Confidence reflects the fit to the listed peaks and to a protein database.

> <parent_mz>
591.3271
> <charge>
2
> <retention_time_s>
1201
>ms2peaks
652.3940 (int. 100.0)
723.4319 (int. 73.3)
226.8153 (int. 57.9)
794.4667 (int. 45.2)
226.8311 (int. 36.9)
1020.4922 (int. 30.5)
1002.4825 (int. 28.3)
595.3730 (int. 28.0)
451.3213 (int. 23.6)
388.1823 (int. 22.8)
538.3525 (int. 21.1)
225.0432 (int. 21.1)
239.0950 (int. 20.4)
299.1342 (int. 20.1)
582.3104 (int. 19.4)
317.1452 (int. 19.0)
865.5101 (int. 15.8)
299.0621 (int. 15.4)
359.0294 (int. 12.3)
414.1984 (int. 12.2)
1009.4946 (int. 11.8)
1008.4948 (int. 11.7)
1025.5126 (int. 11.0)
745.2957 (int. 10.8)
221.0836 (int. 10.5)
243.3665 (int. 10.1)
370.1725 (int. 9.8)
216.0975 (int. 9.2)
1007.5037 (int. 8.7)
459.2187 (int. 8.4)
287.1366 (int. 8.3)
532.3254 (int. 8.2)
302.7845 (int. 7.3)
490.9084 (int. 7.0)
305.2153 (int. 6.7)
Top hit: TSQAAAGGSK[TMTpro], confident
Calculated monoisotopic mass: 1180.6373 Da; Bonds covered: 7 of 9; Source protein: Putative K(+)-stimulated pyrophosphate-energized sodium pump (ppa, Q6MMC1); Organism: Bdellovibrio bacteriovorus; Neutral mass: 1180.640 Da
What each peak is: 451.3213 -> y1, 538.3525 -> y2, 595.3730 -> y3, 652.3940 -> y4, 723.4319 -> y5, 794.4667 -> y6, 865.5101 -> y7, 317.1452 -> b3, 388.1823 -> b4, 459.2187 -> b5, 299.1342 -> b3-H2O, 370.1725 -> b4-H2O, 216.0975 -> internal SQ, 287.1366 -> internal SQA, 305.2153 -> cleaved tag

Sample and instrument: The proteins underwent trypsin digestion. Analysis was carried out on Orbitrap Fusion Lumos.